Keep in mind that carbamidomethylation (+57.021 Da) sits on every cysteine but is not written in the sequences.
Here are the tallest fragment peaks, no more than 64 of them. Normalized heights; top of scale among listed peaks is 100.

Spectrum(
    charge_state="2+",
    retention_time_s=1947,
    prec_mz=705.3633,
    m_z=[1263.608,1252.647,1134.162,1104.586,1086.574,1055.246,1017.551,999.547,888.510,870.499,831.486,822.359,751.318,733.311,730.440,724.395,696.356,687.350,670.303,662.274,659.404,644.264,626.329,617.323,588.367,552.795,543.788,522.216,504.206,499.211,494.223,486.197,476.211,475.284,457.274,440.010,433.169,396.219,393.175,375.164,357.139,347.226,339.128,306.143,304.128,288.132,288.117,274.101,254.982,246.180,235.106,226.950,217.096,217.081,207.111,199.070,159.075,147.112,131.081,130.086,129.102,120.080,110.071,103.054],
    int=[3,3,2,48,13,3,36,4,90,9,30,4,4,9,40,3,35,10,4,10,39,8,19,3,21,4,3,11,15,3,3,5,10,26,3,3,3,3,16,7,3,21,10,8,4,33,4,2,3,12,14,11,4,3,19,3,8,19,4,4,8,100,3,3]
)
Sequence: ASFSEGTAALQTVK
Est. probability: 0.99
Close rivals: none in contention
Modified residues: none
Chemical formula: C61H100N16O22
Calculated monoisotopic mass: 1408.7198 Da
Explained intensity: 89%
Backbone bonds with an ion: 12 of 13
Neutral mass: 1408.712 Da
Explained peaks: y(1) (147.112), y(2) (246.180), y(3) (347.226), y(4) (475.284), y(5) (588.367), y(6) (659.404), y(7) (730.440), y(8) (831.486), y(9) (888.510), y(10) (1017.551), y(11) (1104.586), y(11)++ (552.795), y(12)++ (626.329), b(2) (159.075), b(3) (306.143), b(4) (393.175), b(5) (522.216), b(8) (751.318), b(9) (822.359), b(13) (1263.608), y(1)-H2O (129.102), y(1)-NH3 (130.086), y(4)-H2O (457.274), y(9)-H2O (870.499), y(10)-H2O (999.547), y(11)-H2O (1086.574), y(11)-H2O++ (543.788), y(12)-H2O++ (617.323), b(3)-H2O (288.132), b(4)-H2O (375.164), b(5)-H2O (504.206), b(7)-H2O (662.274), b(8)-H2O (733.311), a(2) (131.081), a(5) (494.223), parent-H2O++ (696.356), int. SE-H2O (199.070), int. SF-CO (207.111), int. SE (217.081), int. SF-H2O (217.096), int. SF (235.106), int. SEG (274.101), int. EGT (288.117), F immonium (120.080)

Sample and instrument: The material is from Homo sapiens. Conditions of this sample: material: urine. Tandem mass spectra were obtained by HCD.